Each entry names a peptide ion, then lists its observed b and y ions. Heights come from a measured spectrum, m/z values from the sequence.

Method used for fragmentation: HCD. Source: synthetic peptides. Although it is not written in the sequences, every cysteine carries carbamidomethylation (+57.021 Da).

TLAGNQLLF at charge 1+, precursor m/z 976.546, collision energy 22
457.241	10 <b5>
520.313	9 <y4>
585.299	36 <b6>
634.356	3 <y5>
691.377	10 <y6>
698.383	93 <b7>
762.414	38 <y7>
811.467	100 <b8>

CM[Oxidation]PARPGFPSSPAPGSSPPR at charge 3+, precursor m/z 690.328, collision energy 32
175.119	4 <y1>
308.073	19 <b2>
349.185	41 <y7 2+>
369.224	2 <y3>
384.704	2 <y8 2+>
433.230	3 <y9 2+>
467.207	5 <b8 2+>
476.746	2 <y10 2+>
515.734	2 <b9 2+>
543.289	2 <y5>
559.250	3 <b10 2+>
568.788	2 <y12 2+>
600.310	13 <y6>
602.766	2 <b11 2+>
686.810	2 <b13 2+>
697.363	64 <y7>
768.400	10 <y8>
797.410	4 <y16 2+>
865.453	35 <y9>
881.455	100 <y18 2+>
933.407	16 <b8>
952.485	8 <y10>
1039.517	6 <y11>
1117.492	5 <b10>
1136.569	5 <y12>
1204.524	9 <b11>
1372.614	2 <b13>

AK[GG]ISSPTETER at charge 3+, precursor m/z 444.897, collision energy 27
175.119	20 <y1>
203.108	3 <y3 2+>
257.653	2 <b4 2+>
304.162	7 <y2>
314.182	24 <b2>
366.680	72 <y6 2+>
405.209	58 <y3>
427.266	13 <b3>
514.298	9 <b4>
534.252	100 <y4>
601.330	70 <b5>
635.299	74 <y5>
732.352	30 <y6>
799.431	4 <b7>
819.384	7 <y7>
906.416	6 <y8>

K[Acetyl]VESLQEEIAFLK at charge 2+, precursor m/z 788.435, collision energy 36
147.113	28 <y1>
260.197	36 <y2>
270.181	100 <b2>
399.224	36 <b3>
407.265	43 <y3>
478.302	69 <y4>
486.256	4 <b4>
591.386	28 <y5>
720.429	20 <y6>
727.398	4 <b6>
849.472	22 <y7>
856.441	3 <b7>
977.530	23 <y8>
985.484	9 <b8>
1090.614	14 <y9>
1177.646	25 <y10>
1306.689	42 <y11>
1405.757	11 <y12>

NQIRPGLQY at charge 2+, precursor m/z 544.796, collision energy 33
182.081	74 <y1>
243.109	65 <b2>
310.140	12 <y2>
333.688	2 <b6 2+>
356.193	10 <b3>
390.230	5 <b7 2+>
454.259	11 <b8 2+>
512.294	45 <b4>
577.298	29 <y5>
666.368	18 <b6>
733.399	45 <y6>
779.452	70 <b7>
846.483	100 <y7>
907.511	26 <b8>
974.542	3 <y8>

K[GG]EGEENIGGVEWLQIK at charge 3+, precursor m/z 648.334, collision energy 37
147.113	47 <y1>
260.197	28 <y2>
372.188	30 <b2>
388.255	29 <y3>
429.209	18 <b3>
501.340	38 <y4>
687.294	41 <b5>
687.419	53 <y5>
801.337	100 <b6>
816.461	61 <y6>
972.551	14 <y8>
1028.464	10 <b9>
1029.573	47 <y9>

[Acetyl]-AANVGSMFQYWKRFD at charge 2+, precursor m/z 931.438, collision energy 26
185.092	15 <b2>
281.113	2 <y2>
299.135	100 <b3>
398.203	72 <b4>
437.214	57 <y3>
455.225	26 <b5>
542.257	22 <b6>
565.309	34 <y4>
660.813	7 <y9 2+>
673.297	15 <b7>
704.329	16 <y10 2+>
732.840	56 <y11 2+>
751.389	36 <y5>
782.374	36 <y12 2+>
791.385	46 <b13 2+>
820.366	14 <b8>
839.396	40 <y13 2+>
864.919	36 <b14 2+>
874.914	50 <y14 2+>
914.452	44 <y6>
948.424	3 <b9>
1042.510	26 <y7>
1111.488	22 <b10>
1189.579	32 <y8>
1297.567	7 <b11>
1320.619	18 <y9>
1407.651	13 <y10>
1464.673	79 <y11>
1563.741	6 <y12>